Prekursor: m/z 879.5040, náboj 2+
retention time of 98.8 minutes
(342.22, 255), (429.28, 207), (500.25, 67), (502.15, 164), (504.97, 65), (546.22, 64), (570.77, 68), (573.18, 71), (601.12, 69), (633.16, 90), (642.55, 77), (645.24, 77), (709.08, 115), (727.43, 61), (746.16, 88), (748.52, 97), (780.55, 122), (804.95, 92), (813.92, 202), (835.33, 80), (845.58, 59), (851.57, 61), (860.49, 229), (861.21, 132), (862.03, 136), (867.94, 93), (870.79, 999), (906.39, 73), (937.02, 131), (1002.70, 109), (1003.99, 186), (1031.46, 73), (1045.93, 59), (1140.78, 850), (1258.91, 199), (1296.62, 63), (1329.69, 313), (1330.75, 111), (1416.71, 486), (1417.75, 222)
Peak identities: 342.22 is y3+ | 429.28 is y4+ or a2+ | 500.25 is y5+ | 845.58 is b6+ | 870.79 is precursor-H2O++ | 1031.46 is b7+ | 1329.69 is b10+ | 1330.75 is b10+ isotope | 1416.71 is b11+ | 1417.75 is b11+ isotope
Peptide call: (+229.16)-LNVTSTWNLASPLL
P(correct): 90%
Close rivals: n/a
PTMs: a TMT 6/10/11-plex tag on the N-terminus; Elemental formula: C78[13C]4H133N18[15N]O23; Calculated monoisotopic mass: 1756.9926 Da; Precursor mass error: +0.5 ppm; Bonds covered: 5 of 13; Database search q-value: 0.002; Source protein: Propionyl-CoA carboxylase alpha chain, mitochondrial (PCCA, P05165); Taxon: Homo sapiens; Precursor neutral mass: 1756.993 Da; Cleavage: one end was not made by the enzyme; Residues the ladder does not order: L1-T6, N8-L9, P12-L14

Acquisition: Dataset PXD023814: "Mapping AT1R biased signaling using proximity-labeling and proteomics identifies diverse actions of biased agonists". The analysed material came from Homo sapiens. The sample: material: cells (streptavidin-enriched proximity-labeled proteins); genotype: doxycycline-inducible AT1R-APEX overexpression; extract: biotin-streptavidin enrichment; method: TMT multiplexed labeling, Orbitrap. Protein digestion was performed with trypsin. Fragment ions were generated by CID. Fragment tolerance: 0.5 m/z.